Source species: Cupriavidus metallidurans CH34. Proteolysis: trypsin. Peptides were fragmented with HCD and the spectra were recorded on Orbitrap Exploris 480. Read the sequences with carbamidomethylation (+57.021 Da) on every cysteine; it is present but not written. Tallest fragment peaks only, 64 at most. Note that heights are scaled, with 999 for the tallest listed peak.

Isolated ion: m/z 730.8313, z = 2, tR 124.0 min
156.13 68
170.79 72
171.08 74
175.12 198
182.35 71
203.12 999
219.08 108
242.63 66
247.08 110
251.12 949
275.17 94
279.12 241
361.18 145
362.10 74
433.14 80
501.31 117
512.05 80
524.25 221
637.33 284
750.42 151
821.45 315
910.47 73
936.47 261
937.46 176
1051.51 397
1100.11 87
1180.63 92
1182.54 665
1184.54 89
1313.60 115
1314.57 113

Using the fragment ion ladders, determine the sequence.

Precursor: m/z 730.8313; charge: 2+; neutral mass: 1459.648 Da.

From a start of water plus a proton (19.018), the y ions read from the C-terminal end:
y1 175.12: +156.10 = R
y 361.18: +186.06 = a gap that could be W, or A + D, or E + G
y 524.25: +163.07 = Y
y 637.33: +113.08 = L/I
y 750.42: +113.09 = L/I
y 821.45: +71.03 = A
y 936.47: +115.02 = D
y 1051.51: +115.04 = D
y 1182.54: +131.03 = M
y 1313.60: +131.06 = M
From the last y ion to the whole peptide (MH+): 147.06 = F

Together the steps give FMMDDALLY(186.06 Da)R, with each open stretch written as its mass. Mass does not tell L from I, so L stands for either.

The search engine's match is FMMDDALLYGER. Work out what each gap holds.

186.06: GE, 186.064 by calculation
The whole peptide comes to 1459.648 Da, against 1459.648 measured.

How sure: 0.99
Fragment matches: y1 (175.12), internal MD-CO (219.08), internal MD (247.08), a2 (251.12), b2 (279.12), y3 (361.18), internal MDD (362.10), internal MDDA (433.14), y4 (524.25), y5 (637.33), y6 (750.42), y7 (821.45), y8 (936.47), y9 (1051.51), y10 (1182.54), y11 (1313.60)